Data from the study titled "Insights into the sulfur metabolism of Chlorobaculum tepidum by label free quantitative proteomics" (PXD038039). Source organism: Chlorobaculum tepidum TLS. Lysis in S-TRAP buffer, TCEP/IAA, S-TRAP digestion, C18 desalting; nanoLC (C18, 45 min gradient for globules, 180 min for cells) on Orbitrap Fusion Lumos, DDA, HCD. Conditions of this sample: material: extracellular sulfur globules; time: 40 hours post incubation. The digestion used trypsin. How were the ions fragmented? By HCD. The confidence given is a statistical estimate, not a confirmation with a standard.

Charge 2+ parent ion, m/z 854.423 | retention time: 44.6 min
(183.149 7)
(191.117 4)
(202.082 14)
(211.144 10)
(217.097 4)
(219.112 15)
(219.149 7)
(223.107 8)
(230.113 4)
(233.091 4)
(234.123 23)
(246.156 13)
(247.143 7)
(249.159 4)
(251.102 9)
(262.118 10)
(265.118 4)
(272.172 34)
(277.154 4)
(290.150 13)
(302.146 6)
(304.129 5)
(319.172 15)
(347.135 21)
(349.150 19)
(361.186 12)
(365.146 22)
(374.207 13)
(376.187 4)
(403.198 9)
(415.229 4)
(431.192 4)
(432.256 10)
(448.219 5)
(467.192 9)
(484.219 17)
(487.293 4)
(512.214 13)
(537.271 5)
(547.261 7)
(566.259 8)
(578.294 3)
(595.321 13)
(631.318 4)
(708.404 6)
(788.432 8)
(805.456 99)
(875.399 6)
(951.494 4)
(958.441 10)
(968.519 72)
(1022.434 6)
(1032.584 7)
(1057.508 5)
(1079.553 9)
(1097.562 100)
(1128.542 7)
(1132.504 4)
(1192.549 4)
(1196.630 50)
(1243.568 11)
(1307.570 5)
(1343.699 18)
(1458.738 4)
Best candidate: YSNFVEYPIYIGSR (almost certain)
Elemental formula: C81H114N18O23
Share of listed intensity explained: 76%
Bonds covered: 10 of 13
Protein match: Chaperone protein HtpG (htpG, Q8KE61)
Fragment ions: [(319.172, "y3"), (432.256, "y4"), (595.321, "y5"), (708.404, "y6"), (805.456, "y7"), (968.519, "y8"), (1097.562, "y9"), (1196.630, "y10"), (1343.699, "y11"), (251.102, "b2"), (365.146, "b3"), (512.214, "b4"), (302.146, "y3-NH3"), (415.229, "y4-NH3"), (578.294, "y5-NH3"), (788.432, "y7-NH3"), (951.494, "y8-NH3"), (1079.553, "y9-H2O"), (233.091, "b2-H2O"), (347.135, "b3-H2O"), (223.107, "a2"), (484.219, "a4"), (183.149, "PI-CO internal"), (202.082, "SN internal"), (211.144, "PI internal"), (219.149, "FV-CO internal"), (234.123, "NF-CO internal"), (247.143, "FV internal"), (249.159, "IY-CO internal"), (262.118, "NF internal"), (277.154, "IY internal"), (349.150, "SNF internal"), (361.186, "NFV internal"), (374.207, "YPI internal"), (376.187, "FVE internal"), (448.219, "SNFV internal"), (487.293, "PIYI internal"), (537.271, "YPIY internal")]
Likely also present: FAALDAVM(ox)NVDWDAR [z=2] - b2 219.112, y2 246.156, b3 290.150, y4 547.261, y7 875.399, y8 1022.434, y10 1192.549, y11 1307.570